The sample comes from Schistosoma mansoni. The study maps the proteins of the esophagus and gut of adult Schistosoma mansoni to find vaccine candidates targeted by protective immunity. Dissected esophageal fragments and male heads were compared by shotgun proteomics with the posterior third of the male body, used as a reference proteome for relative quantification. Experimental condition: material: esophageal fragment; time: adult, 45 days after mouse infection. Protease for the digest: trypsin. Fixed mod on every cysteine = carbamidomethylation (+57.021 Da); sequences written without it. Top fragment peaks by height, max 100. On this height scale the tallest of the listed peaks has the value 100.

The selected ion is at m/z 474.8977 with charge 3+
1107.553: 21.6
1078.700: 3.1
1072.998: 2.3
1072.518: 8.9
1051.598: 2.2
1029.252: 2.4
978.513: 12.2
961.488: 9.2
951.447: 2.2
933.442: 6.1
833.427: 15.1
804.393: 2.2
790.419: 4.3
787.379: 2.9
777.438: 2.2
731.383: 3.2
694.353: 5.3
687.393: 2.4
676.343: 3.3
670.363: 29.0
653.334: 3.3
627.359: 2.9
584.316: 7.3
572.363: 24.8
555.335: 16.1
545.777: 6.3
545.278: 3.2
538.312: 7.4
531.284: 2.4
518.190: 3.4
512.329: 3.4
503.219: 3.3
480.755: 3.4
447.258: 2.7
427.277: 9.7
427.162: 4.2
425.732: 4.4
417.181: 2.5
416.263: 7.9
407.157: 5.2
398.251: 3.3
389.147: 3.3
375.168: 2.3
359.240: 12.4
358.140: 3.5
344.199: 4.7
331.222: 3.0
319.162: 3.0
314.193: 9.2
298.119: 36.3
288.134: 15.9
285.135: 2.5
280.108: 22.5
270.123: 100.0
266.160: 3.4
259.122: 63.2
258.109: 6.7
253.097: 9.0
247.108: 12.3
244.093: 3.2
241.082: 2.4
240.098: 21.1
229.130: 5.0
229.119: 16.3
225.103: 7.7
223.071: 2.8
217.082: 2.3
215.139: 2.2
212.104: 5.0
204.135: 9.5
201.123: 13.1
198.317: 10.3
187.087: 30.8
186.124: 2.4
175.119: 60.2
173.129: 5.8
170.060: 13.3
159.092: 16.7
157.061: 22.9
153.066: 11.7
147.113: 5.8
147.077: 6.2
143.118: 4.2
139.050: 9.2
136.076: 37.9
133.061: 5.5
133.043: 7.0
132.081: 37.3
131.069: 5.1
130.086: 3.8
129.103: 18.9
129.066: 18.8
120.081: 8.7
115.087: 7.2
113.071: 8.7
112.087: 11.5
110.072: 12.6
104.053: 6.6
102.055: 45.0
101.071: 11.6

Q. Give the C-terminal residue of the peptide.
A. R, that is, arginine.

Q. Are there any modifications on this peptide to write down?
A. No modifications to list.

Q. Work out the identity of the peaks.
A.
- y1 +R, 175.119
- y2 +R, 331.222
- y4 +QL, 572.363
- y5 +D, 687.393
- y5²⁺, 344.199
- y6²⁺ +Y, 425.732
- y7 +Q, 978.513
- y8 +E, 1107.553
- y2-NH3, 314.193
- y3-NH3, 427.277
- y4-NH3, 555.335
- y5-NH3, 670.363
- y6-NH3, 833.427
- y7-NH3, 961.488
- y7-H2O²⁺, 480.755
- y8-H2O²⁺, 545.278
- b2-H2O, 298.119
- b3-H2O, 427.162
- a1, 102.055
- a2, 288.134
- a3, 417.181
- internal QLR, 398.251
- internal QYD, 407.157
- imm(Q), 101.071
- imm(R-NH3), 112.087
- imm(Y), 136.076
- imm(W), 159.092

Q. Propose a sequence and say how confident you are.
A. EWEQYDQLRR (confidence 99%)

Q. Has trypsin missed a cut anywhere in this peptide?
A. 1 missed: after R9.

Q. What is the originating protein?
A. Innexin (inx, G4V7R2), residues 94 to 103.

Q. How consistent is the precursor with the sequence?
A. The theoretical m/z is 474.8969, which gives an error of +1.8 ppm.